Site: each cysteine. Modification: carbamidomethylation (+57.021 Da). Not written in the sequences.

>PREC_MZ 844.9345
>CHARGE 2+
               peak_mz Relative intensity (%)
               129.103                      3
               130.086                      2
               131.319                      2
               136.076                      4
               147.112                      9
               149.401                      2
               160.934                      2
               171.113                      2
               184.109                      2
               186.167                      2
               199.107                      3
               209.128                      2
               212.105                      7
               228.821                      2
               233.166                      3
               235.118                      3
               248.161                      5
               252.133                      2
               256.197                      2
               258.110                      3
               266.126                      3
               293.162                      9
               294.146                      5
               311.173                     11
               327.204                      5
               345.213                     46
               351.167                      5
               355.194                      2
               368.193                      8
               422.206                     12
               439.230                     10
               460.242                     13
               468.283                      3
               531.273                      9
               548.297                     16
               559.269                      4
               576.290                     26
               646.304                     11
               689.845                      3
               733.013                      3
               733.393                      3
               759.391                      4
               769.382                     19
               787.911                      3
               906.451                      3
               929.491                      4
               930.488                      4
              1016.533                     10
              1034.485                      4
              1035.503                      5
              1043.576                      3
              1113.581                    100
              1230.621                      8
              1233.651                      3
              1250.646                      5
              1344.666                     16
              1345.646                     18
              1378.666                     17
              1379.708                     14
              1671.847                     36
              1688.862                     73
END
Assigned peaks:
1113.58: y11
1688.86: precursor
345.21: y3
576.29: b6
1344.67: b14
548.30: y11-H2O++
460.24: y4
422.21: b5-NH3
646.30: y6
311.17: b3
439.23: b5
1016.53: y10
293.16: b3-H2O
147.11: y1
368.19: b4
212.11: b2
1250.65: y12
294.15: b3-NH3
248.16: y2
327.20: y3-H2O
351.17: b4-NH3
930.49: b10
929.49: y9
759.39: y7
559.27: b6-NH3
1043.58: b11
787.91: y16++
199.11: int. PT
689.85: y14++
235.12: int. HP
129.10: y1-H2O
468.28: int. PSGLI
266.13: int. GAH
184.11: a2
171.11: int. GL
130.09: y1-NH3
Peptide candidates:
1. NPVGAHPSGLIGEDPTK (prob. 99%)
PTMs: none; Formula: C73H117N21O25; Theoretical neutral mass: 1687.8529 Da; Explained intensity: 72%; Bonds covered: 14 of 16; Observed mass: 1687.854 Da; Residues whose order the peaks leave open: G9-L10, G12-E13

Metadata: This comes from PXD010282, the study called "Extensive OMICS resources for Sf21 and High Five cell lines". Species listed for the study: Spodoptera frugiperda and Trichoplusia ni. Experimental condition: strain: High Five; material: cells; extract: tryptic peptides, high pH reversed-phase prefractionated; method: MaxQuant Andromeda peak list, HCD FTMS. Proteolysis: trypsin. Peaks come from MaxQuant's processed lists, in which most multiply charged fragments are given as 1+.